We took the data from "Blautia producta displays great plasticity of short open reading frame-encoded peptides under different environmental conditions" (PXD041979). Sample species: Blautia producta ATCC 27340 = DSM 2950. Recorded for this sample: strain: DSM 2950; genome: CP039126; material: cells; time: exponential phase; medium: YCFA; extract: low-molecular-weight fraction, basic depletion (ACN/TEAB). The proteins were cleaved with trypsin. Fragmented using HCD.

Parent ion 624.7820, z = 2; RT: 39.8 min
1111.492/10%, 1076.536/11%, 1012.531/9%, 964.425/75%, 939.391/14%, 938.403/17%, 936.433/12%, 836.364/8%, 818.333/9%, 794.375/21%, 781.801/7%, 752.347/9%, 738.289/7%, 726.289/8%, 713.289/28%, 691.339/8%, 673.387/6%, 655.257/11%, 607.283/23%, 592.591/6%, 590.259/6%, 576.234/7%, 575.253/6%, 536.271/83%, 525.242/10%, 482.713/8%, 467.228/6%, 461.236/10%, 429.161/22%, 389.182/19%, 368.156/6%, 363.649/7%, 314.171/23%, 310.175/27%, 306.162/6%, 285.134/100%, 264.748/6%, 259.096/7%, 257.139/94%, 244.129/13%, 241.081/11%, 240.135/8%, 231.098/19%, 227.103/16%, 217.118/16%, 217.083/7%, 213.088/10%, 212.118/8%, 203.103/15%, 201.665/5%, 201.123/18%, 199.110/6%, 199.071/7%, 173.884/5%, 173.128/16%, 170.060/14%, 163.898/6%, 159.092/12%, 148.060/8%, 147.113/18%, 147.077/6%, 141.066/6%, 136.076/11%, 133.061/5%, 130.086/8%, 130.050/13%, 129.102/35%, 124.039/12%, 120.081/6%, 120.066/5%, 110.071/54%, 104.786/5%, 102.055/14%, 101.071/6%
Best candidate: HFPDTDPEYK
P(correct): 99%
Theoretical neutral mass: 1247.5459 Da | Mass error: +2.9 ppm | Matched intensity: 57% | Bonds covered: 6 of 9 | Order taken from the database: P3-D4, T5-D6, P7-E8
Peak identities:
| m/z | ion |
|---|---|
| 147.11 | y1+ +K |
| 310.18 | y2+ +Y |
| 536.27 | y4+ +PE |
| 752.35 | y6+ +TD |
| 964.43 | y8+ +PD |
| 482.71 | y8++ |
| 1111.49 | y9+ +F |
| 285.13 | b2+ +HF |
| 713.29 | b6+ |
| 939.39 | b8+ +PE |
| 129.10 | y1-H2O+ |
| 130.09 | y1-NH3+ |
| 257.14 | a2+ |
| 199.07 | int DT-H2O |
| 199.11 | int PE-CO |
| 213.09 | int PD |
| 217.08 | int DT |
| 227.10 | int PE |
| 429.16 | int PDTD |
| 655.26 | int PDTDPE |
| 102.06 | Imm-E |
| 110.07 | Imm-H |
| 120.08 | Imm-F |
| 136.08 | Imm-Y |